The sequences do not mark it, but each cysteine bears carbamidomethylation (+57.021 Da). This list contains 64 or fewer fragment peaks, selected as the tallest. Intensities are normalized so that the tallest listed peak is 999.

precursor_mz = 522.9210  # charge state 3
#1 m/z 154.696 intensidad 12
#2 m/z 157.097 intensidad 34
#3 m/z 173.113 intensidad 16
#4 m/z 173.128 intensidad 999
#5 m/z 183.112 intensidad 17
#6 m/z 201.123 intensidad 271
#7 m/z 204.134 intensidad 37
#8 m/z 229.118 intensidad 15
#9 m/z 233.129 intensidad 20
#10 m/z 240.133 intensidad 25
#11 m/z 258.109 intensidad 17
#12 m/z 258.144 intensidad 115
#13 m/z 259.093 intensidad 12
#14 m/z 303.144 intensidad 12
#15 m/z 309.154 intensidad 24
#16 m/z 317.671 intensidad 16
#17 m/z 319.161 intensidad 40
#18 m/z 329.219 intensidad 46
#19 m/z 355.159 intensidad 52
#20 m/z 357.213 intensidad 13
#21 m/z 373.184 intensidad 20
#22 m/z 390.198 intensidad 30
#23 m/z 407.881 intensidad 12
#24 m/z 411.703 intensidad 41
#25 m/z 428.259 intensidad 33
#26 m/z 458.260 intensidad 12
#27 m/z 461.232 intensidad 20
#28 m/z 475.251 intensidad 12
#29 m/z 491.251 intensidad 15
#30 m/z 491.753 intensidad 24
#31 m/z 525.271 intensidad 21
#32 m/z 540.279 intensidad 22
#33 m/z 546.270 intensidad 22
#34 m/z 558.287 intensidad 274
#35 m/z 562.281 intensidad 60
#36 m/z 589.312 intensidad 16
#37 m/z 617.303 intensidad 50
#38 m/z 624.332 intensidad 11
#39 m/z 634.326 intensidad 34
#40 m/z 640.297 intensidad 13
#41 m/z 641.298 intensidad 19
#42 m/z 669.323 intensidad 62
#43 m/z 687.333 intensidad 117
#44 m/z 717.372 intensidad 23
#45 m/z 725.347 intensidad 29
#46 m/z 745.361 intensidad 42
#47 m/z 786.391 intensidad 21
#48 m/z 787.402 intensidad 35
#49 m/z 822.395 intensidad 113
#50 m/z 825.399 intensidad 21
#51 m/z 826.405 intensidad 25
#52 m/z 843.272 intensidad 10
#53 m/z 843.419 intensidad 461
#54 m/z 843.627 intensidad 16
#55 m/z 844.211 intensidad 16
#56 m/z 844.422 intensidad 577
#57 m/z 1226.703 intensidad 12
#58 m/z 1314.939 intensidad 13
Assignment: YRPEAQPYSSSGPK
Est. probability: 90%
Modified residues: none
Molecular formula: C69H103N19O23
Error: -4.0 ppm
Explained intensity: 11%
Bonds covered: 6 of 13
Precursor neutral mass: 1565.741 Da
Order not shown by the fragments: Y1-E4, S10-K14
What each peak is:
- 303.144: b2-NH3
- 309.154: b5²⁺
- 373.184: b6²⁺
- 411.703: y8²⁺
- 475.251: y5
- 546.270: b4
- 562.281: y6
- 589.312: a5
- 617.303: b5
- 717.372: a6
- 725.347: y7
- 745.361: b6
- 822.395: y8

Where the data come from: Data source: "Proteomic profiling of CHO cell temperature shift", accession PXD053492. The specimen is from Cricetulus griseus. The study asks how lowering culture temperature changes the proteome of a monoclonal antibody-producing CHO-K1 cell line. Shake-flask cultures were grown at 37 °C, and after 48 h some flasks were shifted to 31 °C while the others stayed at 37 °C. Cells were sampled for label-free LC-MS/MS proteomics. The protein sample was treated with trypsin for digestion. Instrument used: Orbitrap Eclipse. Fragmentation used: HCD.